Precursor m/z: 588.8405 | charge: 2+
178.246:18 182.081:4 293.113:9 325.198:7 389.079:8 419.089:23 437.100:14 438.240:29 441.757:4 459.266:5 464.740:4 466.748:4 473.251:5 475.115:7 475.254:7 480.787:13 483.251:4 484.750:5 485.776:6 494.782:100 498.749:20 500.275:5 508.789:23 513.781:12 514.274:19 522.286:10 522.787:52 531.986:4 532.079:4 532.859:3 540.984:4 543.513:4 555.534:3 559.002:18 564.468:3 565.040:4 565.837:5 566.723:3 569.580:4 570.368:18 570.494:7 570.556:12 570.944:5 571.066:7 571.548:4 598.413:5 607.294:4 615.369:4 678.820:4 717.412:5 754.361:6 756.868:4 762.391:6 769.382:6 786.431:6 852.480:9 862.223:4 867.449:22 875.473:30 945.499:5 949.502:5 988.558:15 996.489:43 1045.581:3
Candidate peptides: {"APRPPQDLIGL": "99%"}
PTMs: none
Precursor mass error: +0.2 ppm
Explained intensity: 29%
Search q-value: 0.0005
Neutral mass: 1175.666 Da
Stretches of unproven order: A1-R3, P4-D7
Peaks accounted for:
b3 325.198
b8++ 438.240
b9-H2O++ 485.776
b9++ 494.782
b7 762.391
y8 852.480
b8 875.473
b9 988.558
b10 1045.581

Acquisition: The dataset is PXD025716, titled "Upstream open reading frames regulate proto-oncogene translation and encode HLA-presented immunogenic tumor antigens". Derived from Homo sapiens. The sample: material: CD34-enriched hematopoietic progenitor cells from mobilized blood; clinical group: benign (no hematological malignancy); extract: HLA class I peptides (W6/32 immunoaffinity); method: nano-LC-MS/MS, Orbitrap Fusion Lumos, CID, positive. The analysis was done without digesting the sample with a protease. Tandem mass spectra were obtained by CID.